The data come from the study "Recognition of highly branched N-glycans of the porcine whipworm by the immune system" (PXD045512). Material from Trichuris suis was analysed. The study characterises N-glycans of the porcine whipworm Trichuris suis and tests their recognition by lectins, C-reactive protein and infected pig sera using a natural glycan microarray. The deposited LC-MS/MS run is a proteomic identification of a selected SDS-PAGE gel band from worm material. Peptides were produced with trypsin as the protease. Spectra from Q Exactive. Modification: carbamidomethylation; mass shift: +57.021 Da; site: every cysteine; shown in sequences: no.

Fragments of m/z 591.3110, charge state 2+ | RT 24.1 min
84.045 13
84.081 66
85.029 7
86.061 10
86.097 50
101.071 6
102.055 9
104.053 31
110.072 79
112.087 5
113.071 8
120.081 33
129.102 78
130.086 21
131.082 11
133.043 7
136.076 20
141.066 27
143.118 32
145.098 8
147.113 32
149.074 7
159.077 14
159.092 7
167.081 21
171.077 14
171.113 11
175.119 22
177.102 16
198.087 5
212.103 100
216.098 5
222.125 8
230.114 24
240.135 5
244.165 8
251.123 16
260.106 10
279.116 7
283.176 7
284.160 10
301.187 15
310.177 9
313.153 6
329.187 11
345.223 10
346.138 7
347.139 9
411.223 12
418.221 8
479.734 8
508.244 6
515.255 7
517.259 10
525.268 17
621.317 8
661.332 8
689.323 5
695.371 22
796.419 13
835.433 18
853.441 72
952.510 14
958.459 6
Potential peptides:
#1 GTAVGTGLNTYK: secure, 99%
Modifications: none | Monoisotopic mass: 1180.6088 Da | Error: -1.1 ppm | Explained intensity: 59% | Bonds covered: 9 of 11 | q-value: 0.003 | Observed mass: 1180.607 Da | Specificity: one end was not made by the enzyme
Explained peaks:
84.045 13 unknown
84.081 66 immonium K-NH3
85.029 7 unknown
86.061 10 unknown
86.097 50 immonium L/I
101.071 6 unknown
102.055 9 unknown
104.053 31 unknown
110.072 79 unknown
112.087 5 unknown
113.071 8 unknown
120.081 33 unknown
129.102 78 y1-H2O
130.086 21 y1-NH3
131.082 11 a2
133.043 7 unknown
136.076 20 immonium Y
141.066 27 b2-H2O
143.118 32 internal AV-CO
145.098 8 unknown
147.113 32 y1
149.074 7 unknown
159.077 14 b2
159.092 7 unknown
167.081 21 unknown
171.077 14 unknown
171.113 11 internal AV
175.119 22 unknown
177.102 16 unknown
198.087 5 internal NT-H2O
212.103 100 b3-H2O
216.098 5 internal NT
222.125 8 unknown
230.114 24 b3
240.135 5 unknown
244.165 8 unknown
251.123 16 unknown
260.106 10 unknown
279.116 7 unknown
283.176 7 unknown
284.160 10 unknown
301.187 15 unknown
310.177 9 y2
313.153 6 unknown
329.187 11 unknown
345.223 10 unknown
346.138 7 unknown
347.139 9 unknown
411.223 12 y3
418.221 8 y8-H2O^2+
479.734 8 unknown
508.244 6 y4-NH3
515.255 7 unknown
517.259 10 unknown
525.268 17 y4
621.317 8 unknown
661.332 8 unknown
689.323 5 unknown
695.371 22 y6
796.419 13 y7
835.433 18 y8-H2O
853.441 72 y8
952.510 14 y9
958.459 6 unknown